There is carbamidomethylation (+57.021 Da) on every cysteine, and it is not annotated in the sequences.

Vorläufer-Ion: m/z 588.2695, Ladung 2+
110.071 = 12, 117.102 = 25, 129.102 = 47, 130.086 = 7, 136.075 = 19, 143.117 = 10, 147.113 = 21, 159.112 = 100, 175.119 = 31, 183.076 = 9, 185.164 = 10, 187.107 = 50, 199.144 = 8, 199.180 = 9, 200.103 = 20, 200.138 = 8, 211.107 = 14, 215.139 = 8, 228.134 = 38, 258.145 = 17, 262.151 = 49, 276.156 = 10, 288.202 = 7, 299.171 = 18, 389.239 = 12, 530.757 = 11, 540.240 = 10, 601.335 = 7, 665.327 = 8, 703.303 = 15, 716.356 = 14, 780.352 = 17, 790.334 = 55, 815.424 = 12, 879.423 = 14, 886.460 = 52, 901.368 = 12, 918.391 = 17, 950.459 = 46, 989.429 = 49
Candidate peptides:
1. SVAQSYYDSR: 99%
Calculated mass: 1174.5255 Da
Error: -0.9 ppm
Intensity explained: 51%
Bond coverage: 7 of 9
Order not shown by the fragments: S1-V2, Y7-D8
What each peak is: 159.112 a(2), 790.334 y(6), 187.107 b(2), 262.151 y(2), 989.429 y(8), 175.119 y(1), 200.103 internal-AQ, 136.075 immonium Y, 299.171 internal-VAQ, 258.145 b(3), 918.391 y(7), 703.303 y(5), 901.368 y(7)-NH3, 540.240 y(4)

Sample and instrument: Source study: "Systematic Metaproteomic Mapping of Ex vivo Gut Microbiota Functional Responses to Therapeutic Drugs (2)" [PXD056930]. Digestion protease: trypsin. Data were collected with HCD fragmentation on Orbitrap Exploris 480.